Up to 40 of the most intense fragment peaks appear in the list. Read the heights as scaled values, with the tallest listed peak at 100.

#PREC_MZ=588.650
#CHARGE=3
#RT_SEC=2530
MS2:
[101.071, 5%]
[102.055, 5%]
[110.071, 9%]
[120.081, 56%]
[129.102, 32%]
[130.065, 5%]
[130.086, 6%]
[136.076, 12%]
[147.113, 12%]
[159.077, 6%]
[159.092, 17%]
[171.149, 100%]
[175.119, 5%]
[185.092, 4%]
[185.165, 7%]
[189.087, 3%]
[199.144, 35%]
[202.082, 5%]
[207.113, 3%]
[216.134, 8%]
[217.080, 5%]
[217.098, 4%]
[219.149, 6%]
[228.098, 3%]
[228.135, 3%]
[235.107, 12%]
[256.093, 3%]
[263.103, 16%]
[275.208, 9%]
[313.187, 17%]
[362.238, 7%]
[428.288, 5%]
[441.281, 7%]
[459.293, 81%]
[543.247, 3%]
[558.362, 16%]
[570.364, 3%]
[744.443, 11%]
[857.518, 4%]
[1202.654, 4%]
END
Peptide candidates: {"VVFDTGSSNLWVPSKK": "99%"}
Modified residues: none | Formula: C81H126N20O24 | Bond coverage: 9 of 15 | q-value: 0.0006 | Precursor neutral mass: 1762.928 Da | Residues whose order the peaks leave open: F3-T5, G6-N9
Peak labels: a2 171.149, y4 459.293, imm(F) 120.081, b2 199.144, y1-H2O 129.102, imm(W) 159.092, int PSK 313.187, y5 558.362, int FD 263.103, int FD-CO 235.107, y1 147.113, y6 744.443, y2 275.208, int SK 216.134, y4-H2O 441.281, y3 362.238, y1-NH3 130.086, int TG 159.077, int SN 202.082, int DT 217.080, int PS 185.092, y7 857.518, y11 1202.654, int NL 228.135, int DT-CO 189.087

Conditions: Cleavage enzyme: trypsin. The measurements used Q Exactive Plus as the mass spectrometer and HCD for fragmentation.